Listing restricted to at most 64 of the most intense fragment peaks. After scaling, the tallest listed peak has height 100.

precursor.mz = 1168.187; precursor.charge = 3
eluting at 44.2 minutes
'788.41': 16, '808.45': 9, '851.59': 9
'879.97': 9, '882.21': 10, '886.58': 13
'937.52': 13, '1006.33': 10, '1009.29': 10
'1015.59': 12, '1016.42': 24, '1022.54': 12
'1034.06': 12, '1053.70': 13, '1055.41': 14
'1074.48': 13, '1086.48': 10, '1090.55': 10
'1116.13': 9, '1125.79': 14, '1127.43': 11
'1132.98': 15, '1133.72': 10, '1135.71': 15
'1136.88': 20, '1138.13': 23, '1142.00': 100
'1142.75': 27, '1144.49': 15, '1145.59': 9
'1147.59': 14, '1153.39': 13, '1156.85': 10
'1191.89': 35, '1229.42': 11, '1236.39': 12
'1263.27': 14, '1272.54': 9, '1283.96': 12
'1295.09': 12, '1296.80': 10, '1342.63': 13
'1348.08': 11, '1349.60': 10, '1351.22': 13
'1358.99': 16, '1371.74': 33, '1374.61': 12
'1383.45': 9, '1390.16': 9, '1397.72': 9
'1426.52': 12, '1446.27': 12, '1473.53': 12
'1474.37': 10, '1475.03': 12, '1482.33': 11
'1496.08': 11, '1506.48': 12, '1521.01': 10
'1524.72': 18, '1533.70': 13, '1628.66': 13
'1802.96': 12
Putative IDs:
- DTGATGAEYAEYLMNTLSQDNLEEVFN(deam)SYQK	moderate
- DTGATGAEYAEYLMNTLSQDNLEEVFNSYQ(deam)K	very low
Same sequence; the site is what is uncertain.
Interpreted peaks (first sequence): 851.59 is y14^2+; 886.58 is y7; 937.52 is b10; 1009.29 is b19^2+; 1015.59 is y8 or y17^2+; 1144.49 is y9; 1145.59 is y9 13C; 1229.42 is b12; 1283.96 is y21^2+; 1342.63 is b13; 1358.99 is b25^2+; 1371.74 is y11; 1473.53 is b14; 1474.37 is b14 13C

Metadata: Organism(s): Eubacterium limosum. The enzyme used for digestion was trypsin. Mass spectrometer: Orbitrap Fusion. Fragment tolerance: 0.5 m/z.